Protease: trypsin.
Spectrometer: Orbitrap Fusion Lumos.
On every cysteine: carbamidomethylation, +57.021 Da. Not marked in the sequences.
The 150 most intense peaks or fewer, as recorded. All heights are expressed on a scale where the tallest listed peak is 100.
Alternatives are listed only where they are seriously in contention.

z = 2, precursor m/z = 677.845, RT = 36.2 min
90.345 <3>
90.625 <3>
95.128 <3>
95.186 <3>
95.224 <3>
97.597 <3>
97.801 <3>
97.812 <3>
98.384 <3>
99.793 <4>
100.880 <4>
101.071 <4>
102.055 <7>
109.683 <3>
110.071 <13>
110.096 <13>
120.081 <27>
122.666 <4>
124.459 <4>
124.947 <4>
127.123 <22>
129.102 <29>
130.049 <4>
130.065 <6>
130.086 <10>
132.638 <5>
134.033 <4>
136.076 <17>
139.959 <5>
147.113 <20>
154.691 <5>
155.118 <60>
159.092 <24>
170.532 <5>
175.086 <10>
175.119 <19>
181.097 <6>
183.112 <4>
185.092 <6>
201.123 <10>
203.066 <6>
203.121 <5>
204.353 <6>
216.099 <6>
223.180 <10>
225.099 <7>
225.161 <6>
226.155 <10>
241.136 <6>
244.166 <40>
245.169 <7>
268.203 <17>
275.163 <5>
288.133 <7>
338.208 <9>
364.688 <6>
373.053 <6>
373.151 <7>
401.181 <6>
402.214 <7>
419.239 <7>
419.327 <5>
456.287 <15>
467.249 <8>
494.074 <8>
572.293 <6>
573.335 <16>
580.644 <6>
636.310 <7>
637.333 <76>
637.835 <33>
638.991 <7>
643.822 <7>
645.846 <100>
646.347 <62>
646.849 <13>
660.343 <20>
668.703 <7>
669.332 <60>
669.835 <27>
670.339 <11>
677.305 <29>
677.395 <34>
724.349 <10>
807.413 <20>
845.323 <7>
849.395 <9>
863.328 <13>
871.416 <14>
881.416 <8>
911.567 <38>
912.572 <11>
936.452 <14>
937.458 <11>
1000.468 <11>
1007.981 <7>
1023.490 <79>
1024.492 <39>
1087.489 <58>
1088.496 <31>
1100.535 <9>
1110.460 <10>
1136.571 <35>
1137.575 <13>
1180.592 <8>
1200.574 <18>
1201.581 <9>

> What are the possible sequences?
[Delta:H(2)C(2)]-KLSEFTGM[Oxidation]PFR
P(correct): 85%

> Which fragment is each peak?
102.055 imm. E
120.081 imm. F
127.123 a1
155.118 b1
175.119 y1
268.203 b2
338.208 b3-NH3
402.214 y3-NH3
419.239 y3
467.249 b4-NH3
645.846 parent-CH4SO++
646.347 parent-CH4SO++ isotope
646.849 parent-CH4SO++ 2nd isotope
669.332 parent-NH3++
669.835 parent-NH3++ isotope
670.339 parent-NH3++ 2nd isotope
724.349 y6
807.413 y7-CH4SO
871.416 y7
936.452 b8
937.458 b8 isotope
1000.468 y8
1023.490 y9-CH4SO
1024.492 y9-CH4SO isotope
1087.489 y9
1088.496 y9 isotope
1136.571 y10-CH4SO
1137.575 y10-CH4SO isotope
1180.592 b10
1200.574 y10
1201.581 y10 isotope